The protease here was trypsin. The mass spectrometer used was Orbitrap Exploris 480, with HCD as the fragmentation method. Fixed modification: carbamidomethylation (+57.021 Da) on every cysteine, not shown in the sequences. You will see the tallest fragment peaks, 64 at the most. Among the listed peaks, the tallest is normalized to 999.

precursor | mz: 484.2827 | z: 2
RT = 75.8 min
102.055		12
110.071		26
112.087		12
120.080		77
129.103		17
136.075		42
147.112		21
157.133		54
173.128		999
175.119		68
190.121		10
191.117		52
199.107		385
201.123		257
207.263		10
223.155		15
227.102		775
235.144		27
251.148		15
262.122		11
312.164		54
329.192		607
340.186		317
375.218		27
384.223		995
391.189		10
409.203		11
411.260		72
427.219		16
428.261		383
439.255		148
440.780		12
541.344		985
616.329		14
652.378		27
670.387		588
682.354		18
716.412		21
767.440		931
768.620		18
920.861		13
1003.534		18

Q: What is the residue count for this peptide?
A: 9 amino acid residues.

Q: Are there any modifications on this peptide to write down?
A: Nope.

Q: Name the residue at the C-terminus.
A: It is arginine (R).

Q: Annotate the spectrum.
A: 173.128 -> a2 | 384.223 -> y7++ | 541.344 -> y5 | 767.440 -> y7 | 227.102 -> internal-PE | 329.192 -> y3 | 670.387 -> y6 | 199.107 -> internal-PE-CO | 428.261 -> y4 | 340.186 -> internal-LPE | 201.123 -> b2 | 439.255 -> internal-PELV | 175.119 -> y1 | 312.164 -> y3-NH3 | 375.218 -> y7-H2O++ | 652.378 -> y6-H2O | 427.219 -> b4 | 102.055 -> imm. E | 112.087 -> imm. R-NH3 | 409.203 -> b4-H2O

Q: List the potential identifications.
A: SLPELVPGR
Probability: 99%

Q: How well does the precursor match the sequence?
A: Calculated m/z 484.2822 implies an error of +1.0 ppm.